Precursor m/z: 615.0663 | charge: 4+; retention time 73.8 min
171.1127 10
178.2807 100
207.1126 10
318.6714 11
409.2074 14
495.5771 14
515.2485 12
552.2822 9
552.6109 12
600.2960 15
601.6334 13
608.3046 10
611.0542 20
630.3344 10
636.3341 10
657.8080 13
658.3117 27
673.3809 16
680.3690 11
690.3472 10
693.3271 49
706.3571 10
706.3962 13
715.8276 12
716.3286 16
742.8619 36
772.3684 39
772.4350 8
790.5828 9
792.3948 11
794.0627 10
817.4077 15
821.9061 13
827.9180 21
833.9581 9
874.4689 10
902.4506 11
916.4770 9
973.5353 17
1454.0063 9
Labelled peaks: 495.5771 [y16+++] | 552.2822 [y18+++] | 600.2960 [y13++] | 657.8080 [y14++] | 690.3472 [b6] | 693.3271 [y15++] | 742.8619 [y16++] | 772.3684 [b16-NH3++] | 792.3948 [y17++] | 827.9180 [y18++] | 874.4689 [b8] | 973.5353 [b9]
Potential peptides:
1. GKDEFILAVVADGMGGHLAGDVASK (prob. 90%)
Modified residues: none
Share of listed intensity explained: 36%
Source protein: Protein phosphatase PrpC (prpC, O34779)
Residues: 25-49
Species: Bacillus subtilis
Order not fixed by the main ion series: G1-I6, G13-K25

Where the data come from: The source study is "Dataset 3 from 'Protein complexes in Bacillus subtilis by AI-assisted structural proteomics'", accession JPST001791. Sample from Bacillus subtilis subsp. subtilis str. 168. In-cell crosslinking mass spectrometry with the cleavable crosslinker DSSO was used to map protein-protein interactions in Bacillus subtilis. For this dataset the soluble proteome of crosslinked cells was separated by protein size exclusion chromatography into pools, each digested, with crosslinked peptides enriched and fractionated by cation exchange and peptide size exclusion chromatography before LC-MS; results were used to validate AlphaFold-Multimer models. Cells crosslinked in suspension with DSSO, lysed; soluble proteome fractionated by protein SEC into pools; tryptic digestion; crosslinked peptides enriched by SCX and separated by peptide SEC; Orbitrap Fusion Lumos or Q Exactive HF LC-MS/MS. Peptides were produced with trypsin as the protease. Data acquired on Orbitrap Fusion Lumos.